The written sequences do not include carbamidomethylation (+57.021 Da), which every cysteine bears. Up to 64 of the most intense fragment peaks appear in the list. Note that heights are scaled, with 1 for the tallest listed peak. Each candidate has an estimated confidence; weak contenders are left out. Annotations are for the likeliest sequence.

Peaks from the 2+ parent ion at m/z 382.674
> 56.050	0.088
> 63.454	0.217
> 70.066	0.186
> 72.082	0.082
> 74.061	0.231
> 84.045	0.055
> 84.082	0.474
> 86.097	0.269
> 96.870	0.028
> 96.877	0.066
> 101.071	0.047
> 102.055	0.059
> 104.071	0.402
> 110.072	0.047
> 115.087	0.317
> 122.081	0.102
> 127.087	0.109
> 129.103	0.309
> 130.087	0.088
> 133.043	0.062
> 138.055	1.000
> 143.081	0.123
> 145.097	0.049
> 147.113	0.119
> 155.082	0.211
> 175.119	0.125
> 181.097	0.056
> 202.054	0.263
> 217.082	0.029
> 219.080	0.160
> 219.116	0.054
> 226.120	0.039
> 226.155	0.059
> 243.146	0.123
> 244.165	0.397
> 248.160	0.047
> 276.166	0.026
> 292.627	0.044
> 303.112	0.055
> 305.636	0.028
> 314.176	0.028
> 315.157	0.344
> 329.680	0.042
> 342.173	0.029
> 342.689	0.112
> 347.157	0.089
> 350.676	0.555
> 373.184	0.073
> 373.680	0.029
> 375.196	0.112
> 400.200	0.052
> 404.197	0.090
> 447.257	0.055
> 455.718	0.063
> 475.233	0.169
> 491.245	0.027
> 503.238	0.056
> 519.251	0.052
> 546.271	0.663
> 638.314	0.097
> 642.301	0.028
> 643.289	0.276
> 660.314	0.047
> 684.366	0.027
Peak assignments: 546.271 is y5; 350.676 is p-64^2; 84.082 is imm. K-17; 244.165 is y2; 315.157 is y6-64^2; 129.103 is y1-18; 155.082 is b2-64; 70.066 is imm. P; 475.233 is y4; 219.080 is b2; 147.113 is y1; 404.197 is y3; 347.157 is y6^2; 130.087 is y1-17; 133.043 is imm. C(cam); 226.155 is y2-18; 303.112 is int AAC; 226.120 is b3-64
Putative peptide: AM[+15.9949]AACPK (confidence 99%)
PTMs: oxidation on M2 | Cleavages seen: 6 of 6 | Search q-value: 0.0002 | Precursor neutral mass: 763.333 Da

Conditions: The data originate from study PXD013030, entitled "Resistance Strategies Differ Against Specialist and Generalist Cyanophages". Conditions of this sample: organism: Synechococcus; treatment: cyanophage infection. The enzyme used for digestion was trypsin. Instrument: Q Exactive (fragmentation by HCD).